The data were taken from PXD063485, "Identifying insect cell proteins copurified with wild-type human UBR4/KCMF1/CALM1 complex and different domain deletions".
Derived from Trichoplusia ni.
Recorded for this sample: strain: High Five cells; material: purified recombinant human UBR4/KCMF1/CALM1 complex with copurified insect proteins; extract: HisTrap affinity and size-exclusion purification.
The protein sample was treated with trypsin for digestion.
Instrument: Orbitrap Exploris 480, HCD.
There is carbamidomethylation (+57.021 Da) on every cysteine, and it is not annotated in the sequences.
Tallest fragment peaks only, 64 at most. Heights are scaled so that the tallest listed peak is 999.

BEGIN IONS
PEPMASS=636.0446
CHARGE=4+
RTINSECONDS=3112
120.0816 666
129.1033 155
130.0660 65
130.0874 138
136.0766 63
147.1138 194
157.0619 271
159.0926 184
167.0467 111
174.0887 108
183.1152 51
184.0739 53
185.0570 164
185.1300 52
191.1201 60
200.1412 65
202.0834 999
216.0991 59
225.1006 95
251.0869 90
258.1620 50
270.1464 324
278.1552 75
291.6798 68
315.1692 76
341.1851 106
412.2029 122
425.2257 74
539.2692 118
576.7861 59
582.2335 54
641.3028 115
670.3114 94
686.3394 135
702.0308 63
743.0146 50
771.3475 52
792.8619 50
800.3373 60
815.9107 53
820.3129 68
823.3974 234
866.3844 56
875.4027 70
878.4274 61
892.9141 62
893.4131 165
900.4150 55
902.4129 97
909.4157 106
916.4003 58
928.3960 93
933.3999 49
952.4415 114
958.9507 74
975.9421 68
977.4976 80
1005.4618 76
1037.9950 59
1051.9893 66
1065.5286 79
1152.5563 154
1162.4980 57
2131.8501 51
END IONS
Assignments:
mz,ion
202.0834,b2
120.0816,imm. F
823.3974,y6
147.1138,y1
185.0570,b2-NH3
129.1033,y1-H2O
1152.5563,y9
130.0874,y1-NH3
686.3394,y5
412.2029,y6(2+)
539.2692,y4
641.3028,y15(3+)
952.4415,y7
174.0887,a2
225.1006,int(SH)
670.3114,y16(3+)
1065.5286,y8
315.1692,b3
278.1552,y2
425.2257,y3
892.9141,y14(2+)
576.7861,y9(2+)
184.0739,b2-H2O
185.1300,int(IA)
743.0146,y18(3+)
Best candidate: SNIAFSHNQDQFSLEHFNFMK
ID confidence: 99%
Modifications: none
Theoretical neutral mass: 2540.1543 Da
Error: -2.0 ppm
Explained intensity: 56%
Backbone bonds with an ion: 14 of 20
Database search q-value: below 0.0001
Organism: Trichoplusia ni
Observed mass: 2540.149 Da